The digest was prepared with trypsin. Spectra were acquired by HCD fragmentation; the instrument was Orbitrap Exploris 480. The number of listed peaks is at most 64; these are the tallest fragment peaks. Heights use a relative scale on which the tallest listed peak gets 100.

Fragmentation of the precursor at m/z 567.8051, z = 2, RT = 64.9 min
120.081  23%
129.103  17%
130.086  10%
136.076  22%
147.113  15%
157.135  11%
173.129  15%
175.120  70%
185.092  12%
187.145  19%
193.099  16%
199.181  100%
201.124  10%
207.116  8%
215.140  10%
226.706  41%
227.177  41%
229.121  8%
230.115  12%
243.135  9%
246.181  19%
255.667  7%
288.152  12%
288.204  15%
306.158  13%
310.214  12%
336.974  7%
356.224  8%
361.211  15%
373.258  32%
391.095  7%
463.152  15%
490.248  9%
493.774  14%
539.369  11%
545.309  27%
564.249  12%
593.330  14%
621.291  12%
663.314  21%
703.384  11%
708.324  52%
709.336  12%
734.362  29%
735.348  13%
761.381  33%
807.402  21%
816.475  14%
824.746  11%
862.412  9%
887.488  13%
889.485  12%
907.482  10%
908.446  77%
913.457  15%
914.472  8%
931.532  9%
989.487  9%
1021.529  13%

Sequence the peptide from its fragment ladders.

The precursor m/z of 567.8051 at charge 2+ translates to a neutral mass of 1133.596 Da.

y-ion ladder, read starting at the C-terminus, from H2O plus a proton (19.018):
y1 147.113: +128.095 = K
y2 246.181: +99.068 = V
y3 361.211: +115.030 = D
y4 490.248: +129.037 = E
y5 621.291: +131.043 = M
y6 708.324: +87.033 = S
y7 807.402: +99.078 = V
y8 908.446: +101.044 = T
y9 1021.529: +113.083 = L/I
From the end of the y ladder to the whole peptide (MH+): 113.07 = L/I

Record: peptide IITVSMEDVK, matched; mass 1133.600 Da, calculated. The mass differences alone cannot distinguish L from I.

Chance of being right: 0.99
Labelled peaks: y1 147.11 | y2 246.18 | y3 361.21 | y4 490.25 | y5 621.29 | y6 708.32 | y7 807.40 | y8 908.45 | y9 1021.53 | b2 227.18 | y1-H2O 129.10 | y1-NH3 130.09 | b3-H2O 310.21 | a2 199.18 | internal-SMED 463.15